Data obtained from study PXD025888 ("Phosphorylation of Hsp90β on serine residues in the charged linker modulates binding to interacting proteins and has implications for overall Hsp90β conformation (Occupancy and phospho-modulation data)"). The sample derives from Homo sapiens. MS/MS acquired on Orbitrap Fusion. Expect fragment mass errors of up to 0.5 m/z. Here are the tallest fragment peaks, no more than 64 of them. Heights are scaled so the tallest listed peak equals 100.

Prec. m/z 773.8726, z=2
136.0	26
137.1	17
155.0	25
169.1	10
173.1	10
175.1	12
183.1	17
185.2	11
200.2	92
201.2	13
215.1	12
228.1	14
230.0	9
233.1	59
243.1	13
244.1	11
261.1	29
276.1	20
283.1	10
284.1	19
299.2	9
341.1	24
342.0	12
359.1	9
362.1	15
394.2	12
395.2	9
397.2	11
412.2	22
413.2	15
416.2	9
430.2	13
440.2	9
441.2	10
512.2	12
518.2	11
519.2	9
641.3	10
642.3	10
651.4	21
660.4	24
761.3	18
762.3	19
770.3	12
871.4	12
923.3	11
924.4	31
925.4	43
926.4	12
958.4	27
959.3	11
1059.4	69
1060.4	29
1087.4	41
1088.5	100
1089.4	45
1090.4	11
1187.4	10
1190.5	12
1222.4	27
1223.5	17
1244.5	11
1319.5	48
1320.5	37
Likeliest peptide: NLPYTSTEEDLEK[+8.0142], probability 99%
Formula: C60[13C]6H103N13[15N]2O27
Precursor error: +1.1 ppm
Source protein: Probable RNA-binding protein 19 (RBM19, Q9Y4C8)
Neutral mass: 1545.731 Da
Peak assignments: 136.0 = immonium Y; 155.0 = y1; 200.2 = a2; 228.1 = b2; 284.1 = y2; 397.2 = y3; 512.2 = y4; 641.3 = y5; 660.4 = y11^2; 770.3 = y6; 871.4 = y7; 958.4 = y8; 959.3 = y8 isotope; 1059.4 = y9; 1060.4 = y9 isotope; 1222.4 = y10; 1223.5 = y10 isotope; 1319.5 = y11; 1320.5 = y11 isotope